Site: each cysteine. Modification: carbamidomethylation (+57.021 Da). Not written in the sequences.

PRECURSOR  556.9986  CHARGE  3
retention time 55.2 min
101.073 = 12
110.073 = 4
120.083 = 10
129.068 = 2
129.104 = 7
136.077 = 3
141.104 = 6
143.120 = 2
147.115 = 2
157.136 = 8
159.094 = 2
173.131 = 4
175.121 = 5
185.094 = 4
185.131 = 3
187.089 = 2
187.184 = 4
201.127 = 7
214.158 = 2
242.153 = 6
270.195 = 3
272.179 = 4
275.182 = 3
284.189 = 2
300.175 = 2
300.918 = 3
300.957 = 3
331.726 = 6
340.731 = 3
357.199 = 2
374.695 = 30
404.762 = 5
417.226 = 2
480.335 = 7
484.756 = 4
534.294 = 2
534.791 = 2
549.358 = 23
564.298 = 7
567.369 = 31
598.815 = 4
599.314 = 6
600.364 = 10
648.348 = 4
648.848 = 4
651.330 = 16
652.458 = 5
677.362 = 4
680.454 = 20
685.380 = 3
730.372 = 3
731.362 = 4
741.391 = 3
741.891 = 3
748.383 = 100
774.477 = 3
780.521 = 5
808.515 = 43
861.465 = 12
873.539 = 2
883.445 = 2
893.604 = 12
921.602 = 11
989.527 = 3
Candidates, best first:
1. RIPISIQLPSFNQR (99%)
Chemical formula: C75H125N23O20
Monoisotopic mass: 1667.9471 Da
Matched intensity: 78%
Protein match: DNA translocase FtsK (RAK27_14605, A0AAW9JSU8)
Organism: Carnobacterium maltaromaticum
Precursor neutral mass: 1667.974 Da
Order not fixed by the main ion series: R1-I2, P3-I4, N12-Q13
Annotated peaks:
175.121,y(1)
417.226,y(3)
564.298,y(4)
651.330,y(5)
748.383,y(6)
374.695,y(6)(2+)
861.465,y(7)
989.527,y(8)
270.195,b(2)
480.335,b(4)
567.369,b(5)
284.189,b(5)(2+)
680.454,b(6)
340.731,b(6)(2+)
808.515,b(7)
404.762,b(7)(2+)
921.602,b(8)
730.372,y(6)-H2O
731.362,y(6)-NH3
549.358,b(5)-H2O
275.182,b(5)-H2O(2+)
331.726,b(6)-H2O(2+)
652.458,a(6)
780.521,a(7)
893.604,a(8)
173.131,int IS-CO
185.094,int PS
201.127,int IS
214.158,int IQ-CO
242.153,int IQ
101.073,imm Q
120.083,imm F

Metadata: Proteolytic enzyme: trypsin. Note that the data were acquired on Q Exactive HF-X with HCD fragmentation.